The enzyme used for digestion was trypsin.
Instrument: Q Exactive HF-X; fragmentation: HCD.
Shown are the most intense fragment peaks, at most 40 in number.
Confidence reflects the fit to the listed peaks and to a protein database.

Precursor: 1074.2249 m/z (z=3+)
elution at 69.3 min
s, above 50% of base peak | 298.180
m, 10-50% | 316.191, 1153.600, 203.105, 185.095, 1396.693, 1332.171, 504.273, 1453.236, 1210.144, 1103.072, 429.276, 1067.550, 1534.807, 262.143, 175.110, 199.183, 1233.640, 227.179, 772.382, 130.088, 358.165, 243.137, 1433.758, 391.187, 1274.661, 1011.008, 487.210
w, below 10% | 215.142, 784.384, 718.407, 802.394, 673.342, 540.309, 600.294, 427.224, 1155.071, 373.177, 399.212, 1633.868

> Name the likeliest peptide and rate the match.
{"TTILEDEITALEEEVTSLEEEKTILEDK": "very strong"}

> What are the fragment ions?
y1-NH3 = 130.088, a2 = 175.110, b2-H2O = 185.095, internal IL-CO = 199.183, b2 = 203.105, internal TI = 215.142, internal IL = 227.179, internal LE = 243.137, y2 = 262.143, b3-H2O = 298.180, b3 = 316.191, internal LED = 358.165, y3-H2O = 373.177, y3 = 391.187, b4 = 429.276, internal LEDE = 487.210, y4 = 504.273, b5-H2O = 540.309, y6 = 718.407, b7-H2O = 784.384, b7 = 802.394, y17²⁺ = 1011.008, y18²⁺ = 1067.550, y19²⁺ = 1103.072, y20²⁺ = 1153.600, y21²⁺ = 1210.144, y10 = 1233.640, y22²⁺ = 1274.661, y23²⁺ = 1332.171, y24²⁺ = 1396.693, y12 = 1433.758, y25²⁺ = 1453.236, y13 = 1534.807, y14 = 1633.868

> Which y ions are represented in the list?
y2, y3, y4, y6, y10, y12, y13, y14, y17, y18, y19, y20, y21, y22, y23, y24 and y25.